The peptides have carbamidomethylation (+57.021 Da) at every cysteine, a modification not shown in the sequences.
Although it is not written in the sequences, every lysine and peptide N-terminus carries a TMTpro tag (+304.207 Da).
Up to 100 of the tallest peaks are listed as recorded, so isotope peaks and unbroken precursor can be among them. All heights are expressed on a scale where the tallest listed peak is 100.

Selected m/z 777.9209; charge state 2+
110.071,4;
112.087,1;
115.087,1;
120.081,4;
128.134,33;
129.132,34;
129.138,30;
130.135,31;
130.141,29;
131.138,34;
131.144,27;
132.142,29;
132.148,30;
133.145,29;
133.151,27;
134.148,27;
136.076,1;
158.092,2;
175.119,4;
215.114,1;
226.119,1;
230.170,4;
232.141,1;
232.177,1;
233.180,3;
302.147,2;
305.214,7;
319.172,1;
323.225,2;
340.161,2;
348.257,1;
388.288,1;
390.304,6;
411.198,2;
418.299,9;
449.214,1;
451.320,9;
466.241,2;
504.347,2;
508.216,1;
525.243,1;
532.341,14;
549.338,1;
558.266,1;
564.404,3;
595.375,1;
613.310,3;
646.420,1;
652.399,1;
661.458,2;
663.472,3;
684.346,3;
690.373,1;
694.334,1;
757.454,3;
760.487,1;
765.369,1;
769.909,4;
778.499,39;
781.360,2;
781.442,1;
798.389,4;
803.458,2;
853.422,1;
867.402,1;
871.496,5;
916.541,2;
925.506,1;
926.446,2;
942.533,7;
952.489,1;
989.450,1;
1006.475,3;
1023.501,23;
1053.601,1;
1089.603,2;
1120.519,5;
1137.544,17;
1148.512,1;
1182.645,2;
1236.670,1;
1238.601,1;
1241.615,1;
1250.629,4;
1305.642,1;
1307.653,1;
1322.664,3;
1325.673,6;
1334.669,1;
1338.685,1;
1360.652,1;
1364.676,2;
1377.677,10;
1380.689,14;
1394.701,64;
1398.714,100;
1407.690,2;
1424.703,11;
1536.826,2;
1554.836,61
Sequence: LNPQNAFFSGR
Posterior probability: 99%
Chemical formula: C64[13C]7H108N18[15N]2O19
Calculated mass: 1553.8275 Da
Explained intensity: 63%
Cleavages seen: 10 of 10
Order taken from the database: none
Identified fragments:
mz,ion
112.087,immonium R-NH3
120.081,immonium F
128.134,tag reporter
129.132,tag reporter
129.138,tag reporter
130.135,tag reporter
130.141,tag reporter
131.138,tag reporter
131.144,tag reporter
132.142,tag reporter
132.148,tag reporter
133.145,tag reporter
133.151,tag reporter
134.148,tag reporter
158.092,y1-NH3
175.119,y1
215.114,y2-NH3
232.141,y2
302.147,y3-NH3
305.214,cleaved tag
319.172,y3
340.161,internal-NPQ
390.304,a1
411.198,internal-PQNA
418.299,b1
449.214,y4-NH3
466.241,y4
504.347,a2
532.341,b2
558.266,internal-PQNAF
613.310,y5
684.346,y6
757.454,b4
781.360,y7-NH3
798.389,y7
871.496,b5
925.506,b6-NH3
926.446,y8
942.533,b6
1006.475,y9-NH3
1023.501,y9
1089.603,b7
1120.519,y10-NH3
1137.544,y10
1236.670,b8
1554.836,precursor

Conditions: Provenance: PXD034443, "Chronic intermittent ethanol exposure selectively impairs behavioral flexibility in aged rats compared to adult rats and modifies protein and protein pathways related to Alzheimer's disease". Organism(s): Rattus norvegicus. Experimental condition: material: hippocampus; time: aged (70 weeks old at start); tmt mix: ethanol gavage and water gavage rats; fraction: 14. Digestion was done with trypsin. Source instrument: Q Exactive HF.